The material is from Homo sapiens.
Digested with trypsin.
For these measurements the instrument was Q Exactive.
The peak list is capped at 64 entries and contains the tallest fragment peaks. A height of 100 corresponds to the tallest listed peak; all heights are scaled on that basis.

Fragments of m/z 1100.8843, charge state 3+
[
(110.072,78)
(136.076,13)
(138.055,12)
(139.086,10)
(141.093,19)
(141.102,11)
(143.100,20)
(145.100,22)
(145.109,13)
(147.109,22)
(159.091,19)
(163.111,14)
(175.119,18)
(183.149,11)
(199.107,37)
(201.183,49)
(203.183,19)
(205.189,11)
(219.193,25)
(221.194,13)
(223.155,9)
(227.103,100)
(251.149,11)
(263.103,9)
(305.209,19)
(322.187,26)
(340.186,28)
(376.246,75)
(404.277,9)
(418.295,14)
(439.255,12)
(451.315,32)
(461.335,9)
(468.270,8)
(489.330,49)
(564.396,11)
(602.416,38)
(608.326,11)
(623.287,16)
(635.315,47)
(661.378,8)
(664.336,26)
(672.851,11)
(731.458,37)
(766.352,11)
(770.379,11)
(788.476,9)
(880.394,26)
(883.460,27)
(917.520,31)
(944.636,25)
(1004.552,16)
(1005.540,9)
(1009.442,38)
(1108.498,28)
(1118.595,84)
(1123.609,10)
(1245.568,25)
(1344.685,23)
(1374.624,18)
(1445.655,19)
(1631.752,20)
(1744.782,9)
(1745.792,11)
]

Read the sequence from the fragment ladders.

Neutral precursor mass: 3299.631 Da, from m/z 1100.8843 at charge 3+.

Here is the y series, read from the C-terminus and starting from water plus a proton (19.018):
y1 175.119: +156.101 = R
y2 322.187: +147.068 = F
y(n) 635.315: +313.128 = residues left unassigned
y(n) 766.352: +131.037 = M
y(n) 880.394: +114.042 = N
y(n) 1009.442: +129.048 = E
y(n) 1108.498: +99.056 = V
y(n) 1245.568: +137.070 = H
y(n) 1374.624: +129.056 = E
y(n) 1445.655: +71.031 = A
y(n) 1631.752: +186.097 = W
Mass difference, last y ion to MH+: 1668.89 = residues left unassigned

Here is the b series, read from the N-terminus and starting from a proton (1.007):
b1 376.246: +375.239 = A with the terminal +304.21
b2 489.330: +113.084 = L/I
b3 602.416: +113.086 = L/I
b4 731.458: +129.042 = E
b5 788.476: +57.018 = G
b6 917.520: +129.044 = E
b7 1004.552: +87.032 = S
b8 1118.595: +114.043 = N
b10 1344.685: +226.090 = perhaps E + P (order unknown)

Given the precursor mass, the b ion at 1344.685 and the y ion at 1631.752 break bonds that are 325.21 apart: residues left unassigned

So far the sequence reads (+304.21)-ALLEGESN[226.090][325.21]WAEHVENM[313.128]FR, with masses in place of the unread parts. L = Leu or Ile.

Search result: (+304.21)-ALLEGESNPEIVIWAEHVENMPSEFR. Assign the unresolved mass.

226.090 Da is PE, whose residues add up to 226.095.
325.21 Da is IVI, whose residues add up to 325.237.
313.128 Da is PSE, whose residues add up to 313.127.
Whole peptide: calculated 3299.644 Da, measured 3299.631.

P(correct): 0.99
Peak annotations:
- Imm-H, 110.072
- Imm-W, 159.091
- y1, 175.119
- PE-CO internal, 199.107
- PE internal, 227.103
- cleaved tag, 305.209
- y2, 322.187
- PEI internal, 340.186
- b1, 376.246
- PEIV internal, 439.255
- a2, 461.335
- b2, 489.330
- b3, 602.416
- y10(2+), 623.287
- y5, 635.315
- b4, 731.458
- y6, 766.352
- b5, 788.476
- y7, 880.394
- b6, 917.520
- b7, 1004.552
- y8, 1009.442
- y9, 1108.498
- b8, 1118.595
- y10, 1245.568
- b10, 1344.685
- y11, 1374.624
- y12, 1445.655
- y13, 1631.752
- y14, 1744.782
- y14 M+1, 1745.792